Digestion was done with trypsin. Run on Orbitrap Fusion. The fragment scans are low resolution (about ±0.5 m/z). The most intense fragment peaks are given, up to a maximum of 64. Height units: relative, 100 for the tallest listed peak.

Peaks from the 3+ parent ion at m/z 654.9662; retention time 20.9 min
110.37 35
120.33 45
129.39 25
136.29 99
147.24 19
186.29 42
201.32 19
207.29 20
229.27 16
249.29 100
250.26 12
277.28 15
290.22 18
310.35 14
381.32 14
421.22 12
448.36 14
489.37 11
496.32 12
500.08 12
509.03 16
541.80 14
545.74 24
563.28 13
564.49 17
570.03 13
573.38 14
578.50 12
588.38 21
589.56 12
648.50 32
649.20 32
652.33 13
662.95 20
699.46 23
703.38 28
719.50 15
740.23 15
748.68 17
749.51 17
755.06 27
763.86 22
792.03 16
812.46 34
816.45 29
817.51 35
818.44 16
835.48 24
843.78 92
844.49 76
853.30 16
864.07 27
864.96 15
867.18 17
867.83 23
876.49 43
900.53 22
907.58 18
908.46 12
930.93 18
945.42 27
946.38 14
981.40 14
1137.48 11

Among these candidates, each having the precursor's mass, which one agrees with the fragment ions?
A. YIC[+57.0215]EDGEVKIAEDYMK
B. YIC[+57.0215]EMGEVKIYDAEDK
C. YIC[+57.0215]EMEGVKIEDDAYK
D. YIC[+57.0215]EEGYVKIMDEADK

Result: C, YIC[+57.0215]EMEGVKIEDDAYK.

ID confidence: confident
Peaks accounted for:
imm Y: 136.29
y1: 147.24
a2: 249.29
b2: 277.28
y2: 310.35
y3: 381.32
y4: 496.32
precursor-H2O^3+: 649.20
y12^2+: 699.46
y6: 740.23
y13^2+: 763.86
b13^2+: 792.03
y14^2+: 843.78
y7: 853.30
y8: 981.40
y10: 1137.48